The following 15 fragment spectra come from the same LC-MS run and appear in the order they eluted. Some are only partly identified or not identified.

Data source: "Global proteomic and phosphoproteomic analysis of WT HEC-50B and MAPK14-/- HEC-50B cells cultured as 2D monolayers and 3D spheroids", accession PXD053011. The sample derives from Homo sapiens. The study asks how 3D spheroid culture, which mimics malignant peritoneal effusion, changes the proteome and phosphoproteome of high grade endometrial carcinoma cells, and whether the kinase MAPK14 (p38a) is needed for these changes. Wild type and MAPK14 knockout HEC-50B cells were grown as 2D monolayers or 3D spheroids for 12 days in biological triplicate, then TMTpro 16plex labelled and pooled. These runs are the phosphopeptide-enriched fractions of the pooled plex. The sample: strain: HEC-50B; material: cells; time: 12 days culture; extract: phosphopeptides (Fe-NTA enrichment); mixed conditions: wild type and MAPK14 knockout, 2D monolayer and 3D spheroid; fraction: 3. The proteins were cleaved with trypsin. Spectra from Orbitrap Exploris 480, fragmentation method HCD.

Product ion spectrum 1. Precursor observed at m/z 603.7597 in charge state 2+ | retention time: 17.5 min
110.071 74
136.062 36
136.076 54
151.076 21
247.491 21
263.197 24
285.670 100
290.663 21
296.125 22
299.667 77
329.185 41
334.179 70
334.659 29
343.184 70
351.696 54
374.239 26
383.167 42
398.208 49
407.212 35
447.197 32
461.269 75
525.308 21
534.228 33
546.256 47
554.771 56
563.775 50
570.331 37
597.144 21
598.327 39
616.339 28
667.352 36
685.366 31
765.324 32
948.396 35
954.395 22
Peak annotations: 110.071 = H immonium; 136.076 = Y immonium; 296.125 = y2; 343.184 = b4-98(2+); 383.167 = b4-18(2+); 407.212 = b5-98(2+); 447.197 = b5-18(2+); 461.269 = b2-98; 554.771 = prec-98(2+); 598.327 = b3-98; 685.366 = b4-98; 765.324 = b4-18
Best match: [+304.2071]-S[+79.9663]SHSQYN
Conf.: favoured
Could also be: [+304.2071]-SS[+79.9663]HSQYN, outside chance
The doubt is over which residue is modified.
Protein match: Protein CDV3 homolog (CDV3, Q9UKY7); Residues: 252-258; Species: Homo sapiens

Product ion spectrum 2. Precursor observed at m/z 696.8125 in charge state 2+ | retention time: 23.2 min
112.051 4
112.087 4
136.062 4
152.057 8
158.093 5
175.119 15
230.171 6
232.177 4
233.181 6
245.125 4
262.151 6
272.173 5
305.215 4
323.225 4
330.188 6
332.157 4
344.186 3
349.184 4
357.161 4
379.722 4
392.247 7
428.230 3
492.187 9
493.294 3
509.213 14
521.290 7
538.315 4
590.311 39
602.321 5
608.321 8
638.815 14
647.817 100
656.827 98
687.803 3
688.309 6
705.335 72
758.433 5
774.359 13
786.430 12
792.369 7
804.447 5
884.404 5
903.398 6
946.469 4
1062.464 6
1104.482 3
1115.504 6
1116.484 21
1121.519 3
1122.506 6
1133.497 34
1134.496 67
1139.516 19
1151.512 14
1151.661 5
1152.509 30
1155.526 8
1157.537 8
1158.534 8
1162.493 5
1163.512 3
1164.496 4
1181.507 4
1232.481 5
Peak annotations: 112.087 = R-17 immonium; 158.093 = y1-17; 175.119 = y1; 245.125 = y2-17; 262.151 = y2; 305.215 = whole tag; 332.157 = y3-17; 349.184 = y3; 357.161 = PVC[+57.0215] internal; 392.247 = b1; 492.187 = y4-17; 493.294 = a2; 509.213 = y4; 521.290 = b2; 590.311 = b3-98; 647.817 = prec-98(2+); 687.803 = prec-18(2+); 705.335 = y6; 774.359 = y7-98; 786.430 = b5-98; 884.404 = b5; 903.398 = y8-98; 946.469 = b6-98
Best match: [+304.2071]-SES[+79.9663]PVC[+57.0215]SSR
Conf.: secure
Formula: C46[13C]7H91N14[15N]2O23PS; Calculated monoisotopic mass: 1391.6077 Da; Bonds covered: 7 of 8; Protein match: RNA polymerase II elongation factor ELL2 (ELL2, O00472); Residues: 303-311; Species: Homo sapiens

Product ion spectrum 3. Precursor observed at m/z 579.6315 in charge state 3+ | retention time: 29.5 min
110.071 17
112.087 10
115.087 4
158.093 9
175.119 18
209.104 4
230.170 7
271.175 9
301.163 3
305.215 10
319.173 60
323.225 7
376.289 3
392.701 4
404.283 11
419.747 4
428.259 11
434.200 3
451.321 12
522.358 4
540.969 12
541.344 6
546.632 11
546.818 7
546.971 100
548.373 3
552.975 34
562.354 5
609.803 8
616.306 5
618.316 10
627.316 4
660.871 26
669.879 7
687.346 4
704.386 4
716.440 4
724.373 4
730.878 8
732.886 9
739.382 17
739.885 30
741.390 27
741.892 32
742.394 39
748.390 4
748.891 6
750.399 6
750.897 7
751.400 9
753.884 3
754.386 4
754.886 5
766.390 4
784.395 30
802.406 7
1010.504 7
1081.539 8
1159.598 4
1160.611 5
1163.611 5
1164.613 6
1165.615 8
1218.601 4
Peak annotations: 110.071 = H immonium; 112.087 = R-17 immonium; 158.093 = y1-17; 175.119 = y1; 209.104 = HA internal; 271.175 = b2(2+); 301.163 = y3-18; 305.215 = whole tag; 319.173 = y3; 376.289 = a1; 392.701 = y8-98(2+); 404.283 = b1; 419.747 = b5-17(2+); 428.259 = b5(2+); 434.200 = y4; 541.344 = b2; 546.818 = b8-98(2+); 546.971 = prec-98(3+); 616.306 = y6-98; 618.316 = y12-98(2+); 660.871 = b10-98(2+); 687.346 = y7-98; 704.386 = b11-98(2+); 784.395 = y8-98
Best match: [+304.2071]-VHASRPAS[+79.9663]LDSGR
Conf.: secure
Formula: C63[13C]7H119N22[15N]2O25P; Calculated monoisotopic mass: 1735.8691 Da; Bonds covered: 6 of 12; Protein match: Girdin (CCDC88A, Q3V6T2); Residues: 1580-1592; Species: Homo sapiens

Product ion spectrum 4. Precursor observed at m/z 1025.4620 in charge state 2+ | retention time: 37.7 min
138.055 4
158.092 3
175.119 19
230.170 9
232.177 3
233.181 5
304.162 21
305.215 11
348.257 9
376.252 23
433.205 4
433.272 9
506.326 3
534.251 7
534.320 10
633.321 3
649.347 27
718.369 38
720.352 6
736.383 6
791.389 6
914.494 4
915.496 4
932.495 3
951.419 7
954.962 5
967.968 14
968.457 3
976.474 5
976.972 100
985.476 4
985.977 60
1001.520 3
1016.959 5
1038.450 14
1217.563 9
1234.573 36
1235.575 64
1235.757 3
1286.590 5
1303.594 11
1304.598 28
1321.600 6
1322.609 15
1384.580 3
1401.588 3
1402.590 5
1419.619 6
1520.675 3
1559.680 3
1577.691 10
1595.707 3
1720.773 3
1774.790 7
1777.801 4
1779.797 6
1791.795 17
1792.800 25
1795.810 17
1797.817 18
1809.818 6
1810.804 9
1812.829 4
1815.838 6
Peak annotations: 158.092 = y1-17; 175.119 = y1; 304.162 = y2; 305.215 = whole tag; 348.257 = a1; 376.252 = b1; 433.205 = y3; 433.272 = b2; 506.326 = a3; 534.251 = y4; 534.320 = b3; 633.321 = y5; 649.347 = b4; 718.369 = b5-98; 720.352 = y6; 791.389 = y7; 914.494 = b7-98; 915.496 = b7-98 M+1; 951.419 = y8; 976.474 = prec-98(2+); 1001.520 = b8-98; 1038.450 = y9; 1234.573 = y11; 1303.594 = y12-98
Best match: [+304.2071]-AGTDS[+79.9663]PVSC[+57.0215]ASVTEER
Conf.: secure
Formula: C73[13C]7H134N21[15N]2O35PS; Calculated monoisotopic mass: 2048.9047 Da; Bonds covered: 14 of 15; Protein match: Cell division cycle-associated protein 2 (CDCA2, Q69YH5); Residues: 706-721; Species: Homo sapiens

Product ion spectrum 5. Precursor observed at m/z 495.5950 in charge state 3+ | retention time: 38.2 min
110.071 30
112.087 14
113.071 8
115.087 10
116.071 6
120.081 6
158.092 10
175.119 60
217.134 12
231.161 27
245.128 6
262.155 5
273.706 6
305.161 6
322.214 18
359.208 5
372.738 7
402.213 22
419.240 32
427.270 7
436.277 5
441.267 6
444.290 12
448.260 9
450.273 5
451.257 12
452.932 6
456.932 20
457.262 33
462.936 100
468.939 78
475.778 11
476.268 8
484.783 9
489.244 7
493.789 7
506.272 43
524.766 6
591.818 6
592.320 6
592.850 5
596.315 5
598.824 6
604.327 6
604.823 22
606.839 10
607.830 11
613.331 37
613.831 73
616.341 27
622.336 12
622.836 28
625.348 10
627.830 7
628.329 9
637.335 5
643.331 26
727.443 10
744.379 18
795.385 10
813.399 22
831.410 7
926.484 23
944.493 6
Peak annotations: 110.071 = H immonium; 112.087 = R-17 immonium; 120.081 = F immonium; 158.092 = y1-17; 175.119 = y1; 231.161 = b1(2+); 245.128 = y4-17(2+); 305.161 = y2-17; 322.214 = b3-98(2+); 372.738 = b4-98(2+); 402.213 = y3-17; 419.240 = y3; 441.267 = b5-98(2+); 462.936 = prec-98(3+); 484.783 = b6-98(2+); 489.244 = y4-17; 506.272 = y4; 524.766 = b6-18(2+); 606.839 = b8-98(2+); 643.331 = y5; 744.379 = y6; 813.399 = y7-98; 926.484 = y8-98
Best match: [+304.2071]-RLS[+79.9663]THSPFR
Conf.: secure
Formula: C56[13C]7H103N18[15N]2O19P; Calculated monoisotopic mass: 1483.7622 Da; Bonds covered: 6 of 8; Protein match: Protein 4.1 (EPB41, P11171); Residues: 707-715; Species: Homo sapiens

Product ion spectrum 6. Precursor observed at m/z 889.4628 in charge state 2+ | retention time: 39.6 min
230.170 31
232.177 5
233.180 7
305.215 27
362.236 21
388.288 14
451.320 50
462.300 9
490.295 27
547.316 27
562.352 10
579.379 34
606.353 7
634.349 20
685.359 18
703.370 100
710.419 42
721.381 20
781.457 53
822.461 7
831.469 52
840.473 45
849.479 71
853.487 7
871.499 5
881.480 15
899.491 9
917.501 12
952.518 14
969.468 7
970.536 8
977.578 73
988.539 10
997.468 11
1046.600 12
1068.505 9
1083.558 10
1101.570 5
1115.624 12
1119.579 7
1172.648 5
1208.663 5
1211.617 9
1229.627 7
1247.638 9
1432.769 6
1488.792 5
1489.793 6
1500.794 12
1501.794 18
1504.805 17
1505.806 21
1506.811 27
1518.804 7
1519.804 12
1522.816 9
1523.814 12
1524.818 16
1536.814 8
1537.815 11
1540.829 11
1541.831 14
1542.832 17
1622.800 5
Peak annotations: 305.215 = whole tag; 362.236 = b1; 451.320 = y1; 462.300 = a2; 490.295 = b2; 547.316 = b3; 562.352 = y2-17; 579.379 = y2; 606.353 = a4; 634.349 = b4; 703.370 = b5-98; 710.419 = y3; 781.457 = y4; 840.473 = prec-98(2+); 899.491 = b7-98; 969.468 = a7; 970.536 = b8-98; 977.578 = y6; 997.468 = b7; 1046.600 = y7-98; 1068.505 = b8; 1101.570 = b9-98; 1229.627 = b10-98
Best match: [+304.2071]-GQGSS[+79.9663]PVAMQK[+304.2071]
Conf.: secure
Formula: C60[13C]14H127N16[15N]4O25PS; Calculated monoisotopic mass: 1776.9091 Da; Bonds covered: 9 of 10; Protein match: Vinculin (VCL, P18206); Residues: 342-352; Species: Homo sapiens

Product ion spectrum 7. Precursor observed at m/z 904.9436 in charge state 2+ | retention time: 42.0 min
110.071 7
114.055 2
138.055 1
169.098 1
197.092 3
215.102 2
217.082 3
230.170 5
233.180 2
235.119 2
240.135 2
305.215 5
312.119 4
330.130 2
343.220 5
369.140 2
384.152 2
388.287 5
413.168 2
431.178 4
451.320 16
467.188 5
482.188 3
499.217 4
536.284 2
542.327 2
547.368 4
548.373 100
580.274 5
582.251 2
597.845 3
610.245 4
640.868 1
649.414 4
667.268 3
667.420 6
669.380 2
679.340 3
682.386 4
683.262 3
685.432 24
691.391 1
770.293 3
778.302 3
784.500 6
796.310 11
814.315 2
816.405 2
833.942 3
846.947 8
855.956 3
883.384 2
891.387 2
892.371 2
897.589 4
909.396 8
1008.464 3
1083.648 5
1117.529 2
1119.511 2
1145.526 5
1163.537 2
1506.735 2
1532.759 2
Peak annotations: 110.071 = H immonium; 114.055 = b1; 197.092 = b2-18; 215.102 = b2; 217.082 = TD internal; 235.119 = HP internal; 305.215 = whole tag; 312.119 = b3-18; 330.130 = b3; 413.168 = b4-18; 431.178 = b4; 451.320 = y1; 542.327 = y7(2+); 548.373 = y2; 597.845 = y8-17(2+); 640.868 = y9-98(2+); 667.420 = y3-18; 685.432 = y3; 691.391 = y10-98(2+); 784.500 = y4; 814.315 = b8-98; 855.956 = prec-98(2+); 897.589 = y5; 1083.648 = y7; 1163.537 = b11-98
Best match: [+42.0106]-ATDTS[+79.9663]QGELVHPK[+304.2071]
Conf.: secure
Formula: C68[13C]7H123N18[15N]2O29P; Calculated monoisotopic mass: 1807.8678 Da; Bonds covered: 10 of 12; Protein match: Heterochromatin protein 1-binding protein 3 (HP1BP3, Q5SSJ5); Residues: 2-14; Species: Homo sapiens

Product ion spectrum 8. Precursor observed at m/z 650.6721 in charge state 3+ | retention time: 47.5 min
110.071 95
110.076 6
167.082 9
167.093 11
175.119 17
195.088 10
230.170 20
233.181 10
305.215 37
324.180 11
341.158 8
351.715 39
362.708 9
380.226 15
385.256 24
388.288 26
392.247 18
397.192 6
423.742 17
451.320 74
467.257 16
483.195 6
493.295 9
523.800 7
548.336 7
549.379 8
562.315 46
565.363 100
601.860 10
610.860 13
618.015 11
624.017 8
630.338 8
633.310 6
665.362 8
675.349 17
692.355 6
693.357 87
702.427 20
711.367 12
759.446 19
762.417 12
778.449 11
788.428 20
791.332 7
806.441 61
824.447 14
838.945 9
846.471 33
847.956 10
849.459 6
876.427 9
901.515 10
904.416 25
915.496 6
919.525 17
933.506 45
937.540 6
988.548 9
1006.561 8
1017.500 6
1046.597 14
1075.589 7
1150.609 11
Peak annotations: 110.071 = H immonium; 167.093 = GH-28 internal; 195.088 = GH internal; 305.215 = whole tag; 351.715 = y3(2+); 380.226 = y4(2+); 392.247 = b1; 423.742 = y5(2+); 451.320 = y1; 467.257 = y6(2+); 493.295 = b2; 523.800 = y7(2+); 548.336 = y2-17; 562.315 = b3-98; 565.363 = y2; 618.015 = prec-98(3+); 693.357 = b4-98; 702.427 = y3; 759.446 = y4; 791.332 = b4; 806.441 = b5-98; 846.471 = y5; 876.427 = a5; 904.416 = b5; 915.496 = y6-18; 919.525 = b6-98; 933.506 = y6; 1006.561 = b7-98; 1017.500 = b6; 1046.597 = y7; 1150.609 = b9-98
Best match: [+304.2071]-STS[+79.9663]MLISSGHNK[+304.2071]
Conf.: secure
Formula: C67[13C]14H139N18[15N]4O28PS; Calculated monoisotopic mass: 1948.9939 Da; Bonds covered: 10 of 11; Protein match: DmX-like protein 1 (DMXL1, Q9Y485); Residues: 572-583; Species: Homo sapiens

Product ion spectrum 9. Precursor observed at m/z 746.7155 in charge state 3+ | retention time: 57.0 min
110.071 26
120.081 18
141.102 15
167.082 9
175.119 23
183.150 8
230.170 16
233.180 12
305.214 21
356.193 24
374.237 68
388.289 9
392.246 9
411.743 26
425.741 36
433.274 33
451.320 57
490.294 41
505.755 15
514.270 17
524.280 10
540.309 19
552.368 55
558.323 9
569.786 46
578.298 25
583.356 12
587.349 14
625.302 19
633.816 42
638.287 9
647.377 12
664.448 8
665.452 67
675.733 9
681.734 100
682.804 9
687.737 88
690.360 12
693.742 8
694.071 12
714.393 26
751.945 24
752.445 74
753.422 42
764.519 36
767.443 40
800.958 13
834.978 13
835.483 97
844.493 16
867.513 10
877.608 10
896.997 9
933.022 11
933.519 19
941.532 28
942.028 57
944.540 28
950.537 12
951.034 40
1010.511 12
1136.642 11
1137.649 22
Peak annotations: 175.119 = y1; 305.214 = whole tag; 356.193 = y3-17; 540.309 = y10(2+); 583.356 = y5; 638.287 = b3-98; 751.945 = y14(2+); 767.443 = y7; 834.978 = y16-98(2+); 1136.642 = y11
Best match: [+304.2071]-S[+79.9663]PS[+79.9663]PLRGNVVPSPLPTR
Conf.: probable
Formula: C86[13C]7H159N25[15N]2O32P2; Calculated monoisotopic mass: 2237.1295 Da; Bonds covered: 6 of 16; Protein match: Calcium-regulated heat-stable protein 1 (CARHSP1, Q9Y2V2); Residues: 30-46; Species: Homo sapiens

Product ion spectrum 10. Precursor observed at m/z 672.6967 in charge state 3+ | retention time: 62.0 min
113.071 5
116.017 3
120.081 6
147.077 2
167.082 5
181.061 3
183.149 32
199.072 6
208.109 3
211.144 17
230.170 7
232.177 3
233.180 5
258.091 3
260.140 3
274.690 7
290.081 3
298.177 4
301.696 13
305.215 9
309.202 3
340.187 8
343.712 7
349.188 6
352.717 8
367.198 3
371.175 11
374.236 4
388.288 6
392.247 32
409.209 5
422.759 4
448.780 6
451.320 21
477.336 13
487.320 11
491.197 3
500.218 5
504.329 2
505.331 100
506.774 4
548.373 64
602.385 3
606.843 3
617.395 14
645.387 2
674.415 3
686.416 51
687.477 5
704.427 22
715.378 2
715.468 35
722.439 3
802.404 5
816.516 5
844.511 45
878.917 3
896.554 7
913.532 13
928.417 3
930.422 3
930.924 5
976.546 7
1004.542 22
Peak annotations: 183.149 = IP-28 internal; 211.144 = IP internal; 258.091 = C[+57.0215]P internal; 274.690 = y2(2+); 290.081 = EC[+57.0215] internal; 298.177 = PLS internal; 305.215 = whole tag; 309.202 = y3-98(2+); 340.187 = PLE internal; 349.188 = y3-18(2+); 352.717 = y4-98(2+); 371.175 = C[+57.0215]PL internal; 392.247 = b1; 451.320 = y1; 477.336 = a2; 487.320 = b2-18; 500.218 = PLEC[+57.0215] internal; 505.331 = b2; 506.774 = y6(2+); 548.373 = y2; 602.385 = b3; 617.395 = y3-98; 687.477 = a4; 704.427 = y4-98; 715.378 = y3; 715.468 = b4; 802.404 = y4; 816.516 = a5; 844.511 = b5; 976.546 = a6; 1004.542 = b6
Best match: [+304.2071]-SIPLEC[+57.0215]PLSS[+79.9663]PK[+304.2071]
Conf.: secure
Formula: C74[13C]14H149N16[15N]4O28PS; Calculated monoisotopic mass: 2015.0660 Da; Bonds covered: 10 of 11; Protein match: A-kinase anchor protein 1, mitochondrial (AKAP1, Q92667); Residues: 142-153; Species: Homo sapiens

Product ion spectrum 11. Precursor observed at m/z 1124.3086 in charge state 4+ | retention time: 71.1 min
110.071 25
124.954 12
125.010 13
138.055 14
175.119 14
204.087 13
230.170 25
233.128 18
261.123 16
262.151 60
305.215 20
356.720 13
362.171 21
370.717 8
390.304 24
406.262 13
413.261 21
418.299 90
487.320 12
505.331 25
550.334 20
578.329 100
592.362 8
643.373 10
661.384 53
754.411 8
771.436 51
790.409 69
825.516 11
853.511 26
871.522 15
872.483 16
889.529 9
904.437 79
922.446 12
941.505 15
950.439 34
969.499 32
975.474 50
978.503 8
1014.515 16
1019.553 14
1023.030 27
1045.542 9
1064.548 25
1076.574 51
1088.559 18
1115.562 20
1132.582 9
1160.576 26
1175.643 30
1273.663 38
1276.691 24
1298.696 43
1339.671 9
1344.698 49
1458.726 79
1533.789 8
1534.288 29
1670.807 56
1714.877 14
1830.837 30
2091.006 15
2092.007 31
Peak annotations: 110.071 = H immonium; 175.119 = y1; 305.215 = whole tag; 362.171 = PYT internal; 406.262 = b1; 487.320 = b2-18; 505.331 = b2; 592.362 = b3; 661.384 = b4-98; 754.411 = y7-17; 771.436 = y7; 871.522 = b6-98; 872.483 = y8; 941.505 = a6; 969.499 = b6; 1019.553 = y9; 1076.574 = y10; 1088.559 = y21(2+); 1175.643 = y11; 1276.691 = y12; 1533.789 = y30-98(2+); 1534.288 = y30-98(2+) M+1
Best match: [+304.2071]-TVSS[+79.9663]PIPYTPS[+79.9663]PSSSRPISPGLSYASHTVGFTPPTSLTR
Conf.: favoured
Could also be: [+304.2071]-TVSS[+79.9663]PIPYTPSPS[+79.9663]SSRPISPGLSYASHTVGFTPPTSLTR, outside chance
The doubt is over which residue is modified.
Protein match: Coiled-coil domain-containing protein 6 (CCDC6, Q16204); Residues: 349-387; Species: Homo sapiens

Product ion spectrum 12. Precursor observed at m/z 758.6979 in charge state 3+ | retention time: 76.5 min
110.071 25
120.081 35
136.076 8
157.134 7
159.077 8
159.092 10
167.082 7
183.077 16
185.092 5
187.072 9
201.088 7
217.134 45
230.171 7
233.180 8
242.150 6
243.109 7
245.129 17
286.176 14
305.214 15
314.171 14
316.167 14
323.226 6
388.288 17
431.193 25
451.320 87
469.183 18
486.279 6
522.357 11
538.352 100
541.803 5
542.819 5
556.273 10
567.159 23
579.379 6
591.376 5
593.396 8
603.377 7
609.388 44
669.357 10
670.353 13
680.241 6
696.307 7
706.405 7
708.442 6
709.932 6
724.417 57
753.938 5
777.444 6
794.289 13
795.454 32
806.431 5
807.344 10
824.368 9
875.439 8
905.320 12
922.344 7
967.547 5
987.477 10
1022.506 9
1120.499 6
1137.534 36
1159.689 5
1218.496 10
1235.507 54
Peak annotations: 110.071 = H immonium; 120.081 = F immonium; 159.077 = AS internal; 183.077 = b2-18; 187.072 = AD internal; 201.088 = b2; 217.134 = PF-28 internal; 242.150 = IQ internal; 243.109 = QN internal; 245.129 = PF internal; 286.176 = a3; 305.214 = whole tag; 314.171 = b3; 316.167 = PFA internal; 431.193 = DPFA internal; 451.320 = y1; 538.352 = y2; 556.273 = b5; 567.159 = HS[+79.9663]FD internal; 591.376 = y3-18; 609.388 = y3; 669.357 = b6; 706.405 = y4-18; 724.417 = y4; 777.444 = y5-18; 795.454 = y5; 875.439 = b8-98; 1022.506 = b9-98; 1137.534 = b10-98; 1235.507 = b10
Best match: [+42.0106]-SAIQNLHS[+79.9663]FDPFADASK[+304.2071]
Conf.: secure
Formula: C92[13C]7H150N23[15N]2O34P; Calculated monoisotopic mass: 2273.0690 Da; Bonds covered: 10 of 16; Protein match: Eukaryotic translation initiation factor 1 (EIF1, P41567); Residues: 2-18; Species: Homo sapiens

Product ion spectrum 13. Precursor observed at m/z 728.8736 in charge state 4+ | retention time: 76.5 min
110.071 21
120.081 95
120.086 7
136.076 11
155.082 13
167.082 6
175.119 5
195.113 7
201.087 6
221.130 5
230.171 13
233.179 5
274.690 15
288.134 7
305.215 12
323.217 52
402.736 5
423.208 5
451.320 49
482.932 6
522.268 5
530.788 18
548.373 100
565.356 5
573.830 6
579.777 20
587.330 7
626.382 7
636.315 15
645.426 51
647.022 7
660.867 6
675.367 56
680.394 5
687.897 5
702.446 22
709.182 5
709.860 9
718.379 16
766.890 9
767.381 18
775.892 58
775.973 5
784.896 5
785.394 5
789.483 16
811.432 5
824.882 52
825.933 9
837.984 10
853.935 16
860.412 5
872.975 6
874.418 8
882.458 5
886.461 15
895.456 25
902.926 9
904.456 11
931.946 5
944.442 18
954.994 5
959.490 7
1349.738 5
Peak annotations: 120.081 = F immonium; 155.082 = GP internal; 195.113 = PP internal; 274.690 = y2(2+); 305.215 = whole tag; 323.217 = y3(2+); 451.320 = y1; 522.268 = b6(2+); 530.788 = b7-98(2+); 548.373 = y2; 579.777 = b7(2+); 587.330 = b8-98(2+); 636.315 = b8(2+); 645.426 = y3; 660.867 = b9-98(2+); 702.446 = y4; 709.860 = b9(2+); 718.379 = b10-98(2+); 775.892 = b11-98(2+); 789.483 = y5; 824.882 = b11(2+); 853.935 = b13-98(2+); 874.418 = b12(2+); 902.926 = b13(2+); 904.456 = b14-98(2+); 944.442 = b14-18(2+)
Best match: [+304.2071]-SS[+79.9663]RSQLDLFDDVGTFASGPPK[+304.2071]
Conf.: outside chance
Could also be: [+304.2071]-SSRS[+79.9663]QLDLFDDVGTFASGPPK[+304.2071], outside chance; [+304.2071]-S[+79.9663]SRSQLDLFDDVGTFASGPPK[+304.2071], outside chance
The doubt is over which residue is modified.
Protein match: ADP-ribosylation factor GTPase-activating protein 2 (ARFGAP2, Q8N6H7); Residues: 337-357; Species: Homo sapiens

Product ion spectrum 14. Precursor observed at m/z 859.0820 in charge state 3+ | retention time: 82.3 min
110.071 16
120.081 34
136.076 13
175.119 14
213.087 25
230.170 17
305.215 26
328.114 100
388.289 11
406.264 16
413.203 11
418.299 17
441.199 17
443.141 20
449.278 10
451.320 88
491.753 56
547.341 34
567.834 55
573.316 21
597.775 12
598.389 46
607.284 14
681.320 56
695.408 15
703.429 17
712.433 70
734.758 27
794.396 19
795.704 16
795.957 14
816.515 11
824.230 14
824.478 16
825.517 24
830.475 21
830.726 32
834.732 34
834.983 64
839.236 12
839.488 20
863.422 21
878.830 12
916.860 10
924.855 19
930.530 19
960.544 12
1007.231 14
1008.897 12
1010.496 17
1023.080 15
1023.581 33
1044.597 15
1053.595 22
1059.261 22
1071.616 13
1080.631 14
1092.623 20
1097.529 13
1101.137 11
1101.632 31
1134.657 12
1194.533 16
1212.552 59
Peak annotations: 120.081 = F immonium; 305.215 = whole tag; 328.114 = DPD internal; 406.264 = b1; 441.199 = PDDL internal; 443.141 = DPDD internal; 451.320 = y1; 598.389 = y2; 681.320 = b3; 695.408 = y3-17; 712.433 = y3; 825.517 = y4; 863.422 = b5-98; 1010.496 = b6-98; 1097.529 = b7-98; 1212.552 = b8-98
Best match: [+304.2071]-TC[+57.0215]DIS[+79.9663]FSDPDDLLNFK[+304.2071]
Conf.: probable
Could also be: [+304.2071]-TC[+57.0215]DISFS[+79.9663]DPDDLLNFK[+304.2071], outside chance
The doubt is over which residue is modified.
Formula: C98[13C]14H174N21[15N]4O39PS; Calculated monoisotopic mass: 2574.2210 Da; Bonds covered: 6 of 15; Protein match: NEDD8-conjugating enzyme Ubc12 (UBE2M, P61081); Residues: 46-61; Species: Homo sapiens

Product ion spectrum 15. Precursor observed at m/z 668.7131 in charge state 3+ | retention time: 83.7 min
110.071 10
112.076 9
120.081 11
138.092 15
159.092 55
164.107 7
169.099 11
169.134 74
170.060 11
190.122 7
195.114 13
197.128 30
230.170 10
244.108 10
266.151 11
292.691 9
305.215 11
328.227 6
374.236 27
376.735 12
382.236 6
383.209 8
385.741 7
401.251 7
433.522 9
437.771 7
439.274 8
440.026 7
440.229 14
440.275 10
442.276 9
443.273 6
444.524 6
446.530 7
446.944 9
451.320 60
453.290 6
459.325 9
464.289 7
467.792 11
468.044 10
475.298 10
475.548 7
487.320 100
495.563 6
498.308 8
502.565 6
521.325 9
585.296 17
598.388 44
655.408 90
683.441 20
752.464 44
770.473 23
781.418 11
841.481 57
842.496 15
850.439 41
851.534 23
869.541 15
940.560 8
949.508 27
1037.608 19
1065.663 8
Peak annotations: 120.081 = F immonium; 159.092 = W immonium; 169.134 = PV-28 internal; 197.128 = PV internal; 244.108 = WG internal; 305.215 = whole tag; 383.209 = PVW internal; 440.229 = PVWG internal; 451.320 = y1; 487.320 = b2-98; 585.296 = b2; 598.388 = y2; 655.408 = y3; 683.441 = b4-98; 770.473 = b5-98; 781.418 = b4; 841.481 = y4; 850.439 = b5-18; 869.541 = b6-98; 940.560 = y5; 949.508 = b6-18; 1037.608 = y6; 1065.663 = b8-98
Best match: [+304.2071]-S[+79.9663]LPVSVPVWGFK[+304.2071]
Conf.: secure
Formula: C81[13C]14H149N16[15N]4O24P; Calculated monoisotopic mass: 2003.1142 Da; Bonds covered: 8 of 11; Protein match: Proline-rich AKT1 substrate 1 (AKT1S1, Q96B36); Residues: 183-194; Species: Homo sapiens